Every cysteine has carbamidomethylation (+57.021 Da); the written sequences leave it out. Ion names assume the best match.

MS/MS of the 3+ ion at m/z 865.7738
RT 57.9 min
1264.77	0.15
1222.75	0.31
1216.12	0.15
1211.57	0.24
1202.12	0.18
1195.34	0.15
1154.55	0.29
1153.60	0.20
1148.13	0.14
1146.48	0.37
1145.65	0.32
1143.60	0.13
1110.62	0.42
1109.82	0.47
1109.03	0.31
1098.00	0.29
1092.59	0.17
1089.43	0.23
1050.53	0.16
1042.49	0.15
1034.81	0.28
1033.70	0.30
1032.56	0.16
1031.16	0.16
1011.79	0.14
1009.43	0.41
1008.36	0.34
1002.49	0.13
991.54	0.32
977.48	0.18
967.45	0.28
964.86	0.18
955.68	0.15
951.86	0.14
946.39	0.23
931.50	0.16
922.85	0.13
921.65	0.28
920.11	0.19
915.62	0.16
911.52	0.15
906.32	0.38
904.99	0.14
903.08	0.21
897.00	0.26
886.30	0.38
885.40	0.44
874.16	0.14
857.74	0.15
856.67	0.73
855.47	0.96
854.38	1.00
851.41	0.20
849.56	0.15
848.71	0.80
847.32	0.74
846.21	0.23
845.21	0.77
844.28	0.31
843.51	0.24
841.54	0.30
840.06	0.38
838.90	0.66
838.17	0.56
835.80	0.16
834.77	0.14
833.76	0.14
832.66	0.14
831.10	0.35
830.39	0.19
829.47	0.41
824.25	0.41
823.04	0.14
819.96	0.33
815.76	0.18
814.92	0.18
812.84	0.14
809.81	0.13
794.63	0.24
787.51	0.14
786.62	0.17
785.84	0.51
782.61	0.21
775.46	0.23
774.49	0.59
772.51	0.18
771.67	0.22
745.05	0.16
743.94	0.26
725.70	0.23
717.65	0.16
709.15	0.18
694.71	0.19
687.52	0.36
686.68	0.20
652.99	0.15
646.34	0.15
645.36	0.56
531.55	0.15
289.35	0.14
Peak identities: 289.35: y2 +NR, 645.36: y5 +DQL, 774.49: y6 +E, 921.65: y7 +F, 1008.36: y8 +S, 1109.82: y9 +T, 1222.75: y10 +L, 782.61: y13^2 +LNN, 1011.79: y17^2, 885.40: b9, 1032.56: b10 +F, 1145.65: b11 +L, 743.94: b14^2 +NNL, 794.63: b15^2 +T, 838.17: b16^2 +S, 911.52: b17^2 +F, 1033.70: b19^2 +ED, 1092.59: y9-NH3, 687.52: b13^2 or b7, 646.34: y5 isotope, 775.46: y6 isotope
Putative peptide: GKSDADLVVFLNNLTSFEDQLNR
Reliability: firm, 99%
PTMs: none
Chemical formula: C113H179N31O39
Calculated mass: 2594.2976 Da
Mass error: +0.7 ppm
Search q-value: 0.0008
Protein match: 2'-5'-oligoadenylate synthase 1A (Oas1a, P11928)
Species: Mus musculus
Order not fixed by the main ion series: G1-D6, L7-V9, Q20-L21, N22-R23

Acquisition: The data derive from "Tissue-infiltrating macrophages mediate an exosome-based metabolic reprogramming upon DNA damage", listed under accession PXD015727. Species of origin: Mus musculus. The sample: run type: fraction series; material: bone marrow-derived macrophage conditioned medium; medium: serum-free medium; time: 24 hours culture; extract: SDS-PAGE gel slices, in-gel trypsin digest. Proteins were cut into peptides with trypsin. The instrument used was LTQ Orbitrap. Fragment masses are of low resolution, good to about 0.5 m/z.